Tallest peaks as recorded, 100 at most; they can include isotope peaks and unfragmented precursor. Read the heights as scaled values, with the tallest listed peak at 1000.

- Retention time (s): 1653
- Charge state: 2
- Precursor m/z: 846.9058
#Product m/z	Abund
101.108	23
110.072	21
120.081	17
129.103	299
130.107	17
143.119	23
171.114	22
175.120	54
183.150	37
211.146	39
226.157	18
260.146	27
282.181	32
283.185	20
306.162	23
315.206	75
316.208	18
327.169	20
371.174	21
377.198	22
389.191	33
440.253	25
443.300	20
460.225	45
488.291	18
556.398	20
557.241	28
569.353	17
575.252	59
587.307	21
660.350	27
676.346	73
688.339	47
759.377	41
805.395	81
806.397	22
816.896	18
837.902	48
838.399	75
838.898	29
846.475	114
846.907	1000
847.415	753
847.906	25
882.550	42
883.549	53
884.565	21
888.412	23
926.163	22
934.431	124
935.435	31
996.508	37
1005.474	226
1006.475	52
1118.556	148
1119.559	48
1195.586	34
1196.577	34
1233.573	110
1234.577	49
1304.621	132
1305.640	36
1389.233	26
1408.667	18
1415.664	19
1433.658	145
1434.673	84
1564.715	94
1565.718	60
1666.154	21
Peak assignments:
175.12 → y1 +R
306.16 → y2 +M
377.20 → y3 +A
676.35 → y6 +GLE
805.40 → y7 +E
934.43 → y8 +E
1005.47 → y9 +A
1118.56 → y10 +L
1233.57 → y11 +D
1304.62 → y12 +A
1433.66 → y13 +E
1564.72 → y14 +M
260.15 → b2 +KM
389.19 → b3 +E
460.23 → b4 +A
575.25 → b5 +D
688.34 → b6 +L
759.38 → b7 +A
888.41 → b8 +E
1415.66 → y13-H2O
371.17 → b3-H2O
557.24 → b5-H2O
101.11 → a1
837.90 → p-H2O++
838.40 → p-NH3++
846.91 → p++
143.12 → int GL-CO
171.11 → int GL
806.40 → y7 iso1
838.90 → p-NH3++ iso1
847.42 → p++ iso1
935.44 → y8 iso1
1006.48 → y9 iso1
1119.56 → y10 iso1
1234.58 → y11 iso1
1434.67 → y13 iso1
1565.72 → y14 iso1
Best candidate: KMEADLAEEGLEAMR - almost certain, 99%
PTMs: none
Calculated monoisotopic mass: 1691.7859 Da
Mass error: +6.6 ppm
Cleavages seen: 12 of 14
From protein: Uncharacterized protein (C3Y92_18570, A0A4P6HQY1)
Residues: 96-110
Residues the ladder does not order: G10-E12

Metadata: Sample details: material: cells; genotype: wild type; treatment: electron donor: ethanol; dose: 20 mM; medium: sulfate basal medium with cobalt and vitamin B12; time: mid-exponential phase. Enzymatic digestion was performed using trypsin. Fragmentation: HCD; instrument: Orbitrap Exploris 480.